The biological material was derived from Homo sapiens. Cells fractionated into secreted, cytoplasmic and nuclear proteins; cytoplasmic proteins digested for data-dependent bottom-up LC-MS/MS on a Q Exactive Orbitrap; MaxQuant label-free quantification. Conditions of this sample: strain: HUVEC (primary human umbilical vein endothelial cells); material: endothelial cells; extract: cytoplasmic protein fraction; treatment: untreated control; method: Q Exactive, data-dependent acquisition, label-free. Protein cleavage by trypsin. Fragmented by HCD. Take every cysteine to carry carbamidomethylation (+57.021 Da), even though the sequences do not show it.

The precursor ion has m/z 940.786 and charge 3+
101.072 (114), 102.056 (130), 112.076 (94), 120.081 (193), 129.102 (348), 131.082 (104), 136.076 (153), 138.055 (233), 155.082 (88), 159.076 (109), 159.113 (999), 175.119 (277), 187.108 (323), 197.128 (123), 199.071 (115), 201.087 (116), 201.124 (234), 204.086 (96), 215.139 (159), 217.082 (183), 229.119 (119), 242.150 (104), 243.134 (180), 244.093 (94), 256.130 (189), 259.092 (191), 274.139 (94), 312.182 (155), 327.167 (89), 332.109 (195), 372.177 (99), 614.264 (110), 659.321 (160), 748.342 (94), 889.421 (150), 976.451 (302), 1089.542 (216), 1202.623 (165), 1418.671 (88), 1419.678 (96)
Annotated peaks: 102.056 is Imm-E | 120.081 is Imm-F | 131.082 is internal SA-28 | 159.076 is internal SA | 159.113 is a2 | 175.119 is y1 | 187.108 is b2 | 199.071 is internal SE-18 | 201.087 is internal AE | 201.124 is internal LS | 215.139 is internal LE-28 | 217.082 is internal SE | 229.119 is internal DL | 243.134 is internal LE | 256.130 is b3-18 | 259.092 is internal EE | 274.139 is b3 | 312.182 is y2 | 327.167 is b4-18 | 332.109 is internal SED | 372.177 is internal LEE | 659.321 is y5 | 889.421 is y7 | 976.451 is y8 | 1089.542 is y9 | 1202.623 is y10 | 1418.671 is y12 | 1419.678 is y12 isotope
Best match: SVSASEDLLEEIESELLSTEFAEHR, probability 90%
Calculated mass: 2819.3349 Da | Explained intensity: 77% | Protein: Coiled-coil domain-containing protein 186 (CCDC186, Q7Z3E2) | Location: 155-179 | Measured neutral mass: 2819.336 Da | Residues whose order the peaks leave open: S1-V2, A4-E13, S14-E15, T19-E20, F21-E23